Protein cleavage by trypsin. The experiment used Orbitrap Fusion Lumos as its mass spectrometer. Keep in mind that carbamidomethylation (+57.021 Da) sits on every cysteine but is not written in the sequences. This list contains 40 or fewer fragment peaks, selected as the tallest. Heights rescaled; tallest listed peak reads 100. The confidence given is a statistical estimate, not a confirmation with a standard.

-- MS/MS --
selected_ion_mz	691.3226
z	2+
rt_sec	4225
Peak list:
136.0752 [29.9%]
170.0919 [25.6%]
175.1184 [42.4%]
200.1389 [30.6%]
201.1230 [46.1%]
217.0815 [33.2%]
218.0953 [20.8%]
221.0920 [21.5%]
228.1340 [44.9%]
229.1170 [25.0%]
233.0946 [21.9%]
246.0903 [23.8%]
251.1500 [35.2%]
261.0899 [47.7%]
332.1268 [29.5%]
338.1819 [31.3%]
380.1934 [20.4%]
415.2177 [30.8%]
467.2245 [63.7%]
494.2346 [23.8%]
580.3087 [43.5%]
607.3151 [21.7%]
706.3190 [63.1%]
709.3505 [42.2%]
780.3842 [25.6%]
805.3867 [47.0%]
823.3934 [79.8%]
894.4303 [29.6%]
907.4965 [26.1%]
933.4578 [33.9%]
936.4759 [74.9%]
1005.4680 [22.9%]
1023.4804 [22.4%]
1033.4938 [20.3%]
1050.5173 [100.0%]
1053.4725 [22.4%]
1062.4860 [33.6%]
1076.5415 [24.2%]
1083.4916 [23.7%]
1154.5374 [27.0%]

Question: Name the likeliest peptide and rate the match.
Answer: YGVEQVGDMIDR
Conf.: high, 99%

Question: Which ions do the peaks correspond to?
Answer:
| m/z | ion |
|---|---|
| 175.12 | y(1)+ |
| 706.32 | y(6)+ |
| 805.39 | y(7)+ |
| 467.22 | y(8)++ |
| 1062.49 | y(9)+ |
| 221.09 | b(2)+ |
| 136.08 | immonium Y |

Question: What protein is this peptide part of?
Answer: Exocyst complex component 7 (EXOC7, Q9UPT5), residues 718 to 729.

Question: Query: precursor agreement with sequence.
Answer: The computed m/z is 691.3245; the error is therefore -2.7 ppm.